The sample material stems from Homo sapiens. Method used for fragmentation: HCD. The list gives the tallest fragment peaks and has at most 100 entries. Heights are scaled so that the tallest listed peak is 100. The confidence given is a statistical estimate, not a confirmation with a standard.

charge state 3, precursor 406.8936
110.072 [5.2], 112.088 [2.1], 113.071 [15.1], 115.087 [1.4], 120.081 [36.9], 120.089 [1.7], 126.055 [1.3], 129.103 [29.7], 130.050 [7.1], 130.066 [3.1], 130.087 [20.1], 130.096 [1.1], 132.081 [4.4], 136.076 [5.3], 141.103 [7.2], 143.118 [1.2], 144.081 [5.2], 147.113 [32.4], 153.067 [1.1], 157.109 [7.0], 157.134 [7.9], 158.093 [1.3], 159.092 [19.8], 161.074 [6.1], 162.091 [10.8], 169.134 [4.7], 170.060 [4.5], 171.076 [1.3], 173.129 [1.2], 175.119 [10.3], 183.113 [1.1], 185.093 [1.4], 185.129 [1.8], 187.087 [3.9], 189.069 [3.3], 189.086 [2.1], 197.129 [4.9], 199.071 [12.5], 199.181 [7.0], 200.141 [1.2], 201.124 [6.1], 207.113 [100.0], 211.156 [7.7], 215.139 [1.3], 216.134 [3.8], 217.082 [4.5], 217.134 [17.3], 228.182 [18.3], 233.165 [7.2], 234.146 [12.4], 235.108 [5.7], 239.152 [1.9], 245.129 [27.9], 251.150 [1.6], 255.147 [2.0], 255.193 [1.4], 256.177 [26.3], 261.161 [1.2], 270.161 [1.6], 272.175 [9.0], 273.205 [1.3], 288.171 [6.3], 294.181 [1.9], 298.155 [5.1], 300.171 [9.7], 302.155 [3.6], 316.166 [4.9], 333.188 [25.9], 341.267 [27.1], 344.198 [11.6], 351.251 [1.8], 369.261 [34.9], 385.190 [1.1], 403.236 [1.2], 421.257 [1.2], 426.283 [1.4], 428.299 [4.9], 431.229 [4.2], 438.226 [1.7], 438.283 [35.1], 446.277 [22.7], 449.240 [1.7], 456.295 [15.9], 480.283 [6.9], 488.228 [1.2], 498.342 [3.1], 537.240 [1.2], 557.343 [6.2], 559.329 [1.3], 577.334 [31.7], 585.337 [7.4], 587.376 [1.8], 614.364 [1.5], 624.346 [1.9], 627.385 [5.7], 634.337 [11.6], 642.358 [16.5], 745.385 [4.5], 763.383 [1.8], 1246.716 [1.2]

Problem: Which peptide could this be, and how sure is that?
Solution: RVISEGMLWK - 0.99

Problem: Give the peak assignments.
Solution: 112.088 (imm. R-NH3); 129.103 (y1-H2O); 130.087 (y1-NH3); 147.113 (y1); 159.092 (imm. W); 228.182 (a2); 239.152 (b2-NH3); 256.177 (b2); 302.155 (int(GML)); 316.166 (y2-NH3); 341.267 (a3); 351.251 (b3-H2O); 369.261 (b3); 428.299 (a4); 438.283 (b4-H2O); 446.277 (y3); 456.295 (b4); 557.343 (a5); 585.337 (b5); 614.364 (a6); 624.346 (b6-H2O); 634.337 (y5); 642.358 (b6); 763.383 (y6)

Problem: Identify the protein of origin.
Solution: F-box/WD repeat-containing protein 11 (FBXW11, Q9UKB1), residues 156 to 165.